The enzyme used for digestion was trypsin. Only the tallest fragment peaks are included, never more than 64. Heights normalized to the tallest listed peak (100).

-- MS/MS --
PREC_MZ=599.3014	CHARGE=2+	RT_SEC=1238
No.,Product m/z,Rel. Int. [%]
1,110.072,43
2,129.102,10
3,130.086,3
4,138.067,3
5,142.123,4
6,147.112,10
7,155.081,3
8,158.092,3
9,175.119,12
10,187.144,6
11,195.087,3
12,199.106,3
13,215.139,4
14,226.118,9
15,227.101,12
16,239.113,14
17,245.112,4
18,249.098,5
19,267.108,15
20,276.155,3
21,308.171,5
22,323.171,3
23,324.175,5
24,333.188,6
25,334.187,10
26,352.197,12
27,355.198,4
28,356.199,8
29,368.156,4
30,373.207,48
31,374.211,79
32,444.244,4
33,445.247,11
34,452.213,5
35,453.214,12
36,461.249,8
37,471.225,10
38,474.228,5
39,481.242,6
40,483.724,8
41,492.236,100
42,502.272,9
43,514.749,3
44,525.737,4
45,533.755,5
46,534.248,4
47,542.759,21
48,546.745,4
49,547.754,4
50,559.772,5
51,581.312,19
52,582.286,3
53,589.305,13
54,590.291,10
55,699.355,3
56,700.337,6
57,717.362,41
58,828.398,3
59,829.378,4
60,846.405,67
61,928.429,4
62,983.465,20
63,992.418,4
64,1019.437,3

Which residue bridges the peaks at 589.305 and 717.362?
A residue mass of 128.059, that of glutamine (Q), matches the observed gap of 128.057.

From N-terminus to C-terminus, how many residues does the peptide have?
10 residues long.

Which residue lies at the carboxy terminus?
Arginine, symbol R.

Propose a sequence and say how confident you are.
* LTHEQQQSAR: very high, 99%

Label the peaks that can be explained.
y_8 2+ at 492.236, y_7 at 846.405, Imm-H at 110.072, y_6 at 717.362, y_9 2+ at 542.759, y_8 at 983.465, int(HE) at 267.108, int(TH) at 239.113, y_5 at 589.305, y_1 at 175.119, b_3 at 352.197, prec-H2O 2+ at 590.291, b_3-H2O at 334.187, y_4 at 461.249, y_8-NH3 2+ at 483.724, a_2 at 187.144, b_4 at 481.242, y_3 at 333.188, y_6-NH3 at 700.337, y_9-H2O 2+ at 533.755, int(HE-H2O) at 249.098, int(THE) at 368.156, b_2 at 215.139, y_7-NH3 at 829.378, y_9-NH3 2+ at 534.248, y_7-H2O at 828.398, y_6-H2O at 699.355, y_1-NH3 at 158.092

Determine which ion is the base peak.
Ion: y_8 2+. m/z: 492.236. Corresponds to the last 8 residues (HEQQQSAR), charge 2+.

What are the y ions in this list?
y1, y3, y4, y5, y6, y7, y8 and y9.

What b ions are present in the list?
b2, b3 and b4.

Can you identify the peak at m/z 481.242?
m/z 481.242 is due to b_4, that is, the first 4 residues (LTHE), charge 1+.